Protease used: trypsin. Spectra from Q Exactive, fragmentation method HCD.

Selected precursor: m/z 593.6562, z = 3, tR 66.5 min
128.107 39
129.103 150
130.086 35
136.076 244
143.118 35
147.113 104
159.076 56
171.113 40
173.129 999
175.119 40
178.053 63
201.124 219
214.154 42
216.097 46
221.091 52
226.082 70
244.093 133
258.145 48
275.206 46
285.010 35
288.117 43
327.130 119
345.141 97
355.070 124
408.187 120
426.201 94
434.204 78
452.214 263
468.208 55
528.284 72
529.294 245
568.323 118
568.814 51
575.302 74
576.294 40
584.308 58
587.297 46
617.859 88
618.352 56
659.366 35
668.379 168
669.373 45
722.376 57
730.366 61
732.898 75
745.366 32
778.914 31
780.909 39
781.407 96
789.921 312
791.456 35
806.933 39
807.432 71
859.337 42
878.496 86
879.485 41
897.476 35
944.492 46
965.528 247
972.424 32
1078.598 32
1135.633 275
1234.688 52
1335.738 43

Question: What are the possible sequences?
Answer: SINETVGLSSTTNTVKK (confidence 0.99)

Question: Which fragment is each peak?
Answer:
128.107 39 n/a
129.103 150 y_1-H2O+
130.086 35 y_1-NH3+
136.076 244 n/a
143.118 35 int(GL-CO)
147.113 104 y_1+
159.076 56 n/a
171.113 40 int(GL)
173.129 999 a_2+
175.119 40 n/a
178.053 63 n/a
201.124 219 b_2+
214.154 42 n/a
216.097 46 int(TN)
221.091 52 n/a
226.082 70 int(NE-H2O)
244.093 133 int(NE)
258.145 48 int(TVG)
275.206 46 y_2+
285.010 35 n/a
288.117 43 n/a
327.130 119 int(NET-H2O)
345.141 97 int(NET)
355.070 124 n/a
408.187 120 n/a
426.201 94 b_4-H2O+
434.204 78 n/a
452.214 263 n/a
468.208 55 n/a
528.284 72 n/a
529.294 245 n/a
568.323 118 y_11++
568.814 51 n/a
575.302 74 n/a
576.294 40 n/a
584.308 58 n/a
587.297 46 n/a
617.859 88 y_12++
618.352 56 n/a
659.366 35 y_13-H2O++
668.379 168 y_13++
669.373 45 n/a
722.376 57 n/a
730.366 61 n/a
732.898 75 y_14++
745.366 32 n/a
778.914 31 n/a
780.909 39 y_15-H2O++
781.407 96 y_15-NH3++
789.921 312 y_15++
791.456 35 y_7+
806.933 39 n/a
807.432 71 n/a
859.337 42 n/a
878.496 86 y_8+
879.485 41 n/a
897.476 35 n/a
944.492 46 n/a
965.528 247 y_9+
972.424 32 n/a
1078.598 32 y_10+
1135.633 275 y_11+
1234.688 52 y_12+
1335.738 43 y_13+

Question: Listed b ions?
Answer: b2.

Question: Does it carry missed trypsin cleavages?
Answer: 1 found, after K16.

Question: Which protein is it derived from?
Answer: m7GpppN-mRNA hydrolase (DCP2, P53550), residues 682 to 698.